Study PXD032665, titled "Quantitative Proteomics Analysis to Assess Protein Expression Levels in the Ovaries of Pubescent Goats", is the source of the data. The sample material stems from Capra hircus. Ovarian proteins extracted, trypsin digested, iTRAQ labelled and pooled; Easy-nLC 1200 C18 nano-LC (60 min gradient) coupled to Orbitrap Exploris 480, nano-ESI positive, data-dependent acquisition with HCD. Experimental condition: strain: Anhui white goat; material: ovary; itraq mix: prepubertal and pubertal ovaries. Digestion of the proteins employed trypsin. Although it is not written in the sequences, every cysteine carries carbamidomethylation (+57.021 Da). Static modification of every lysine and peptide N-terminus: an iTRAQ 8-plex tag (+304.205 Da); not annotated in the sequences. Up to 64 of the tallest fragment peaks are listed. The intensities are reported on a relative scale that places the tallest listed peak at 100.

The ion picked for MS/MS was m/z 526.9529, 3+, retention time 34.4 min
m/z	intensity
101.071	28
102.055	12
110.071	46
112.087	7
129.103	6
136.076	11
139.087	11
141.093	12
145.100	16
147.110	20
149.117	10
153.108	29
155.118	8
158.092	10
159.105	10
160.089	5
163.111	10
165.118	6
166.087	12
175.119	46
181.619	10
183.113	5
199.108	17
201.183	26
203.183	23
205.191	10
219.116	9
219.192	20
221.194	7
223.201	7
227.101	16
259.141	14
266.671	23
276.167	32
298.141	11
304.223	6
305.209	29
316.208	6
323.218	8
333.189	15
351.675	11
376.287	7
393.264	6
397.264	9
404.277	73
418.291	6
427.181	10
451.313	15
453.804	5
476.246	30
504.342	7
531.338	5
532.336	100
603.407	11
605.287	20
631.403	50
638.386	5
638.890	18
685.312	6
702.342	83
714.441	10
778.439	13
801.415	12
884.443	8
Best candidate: VQVM(ox)VPEAETR
Reliability: high
Formula: C60[13C]7H115N18[15N]O22S
Monoisotopic mass: 1577.8390 Da
Precursor error: -1.3 ppm
Matched intensity: 57%
Cleavages seen: 9 of 10
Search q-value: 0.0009
Labelled peaks:
532.34 → b2
702.34 → y6
404.28 → b1
631.40 → b3
175.12 → y1
276.17 → y2
476.25 → y4
101.07 → imm(Q)
605.29 → y5
199.11 → PE-CO internal
227.10 → PE internal
259.14 → y2-NH3
778.44 → b4
102.06 → imm(E)
801.42 → y7
603.41 → a3
298.14 → PEA internal
351.68 → y6++
427.18 → PEAE internal
158.09 → y1-NH3
714.44 → b4-CH4SO
884.44 → y8-CH4SO
376.29 → a1
504.34 → a2
112.09 → imm(R-NH3)
685.31 → y6-NH3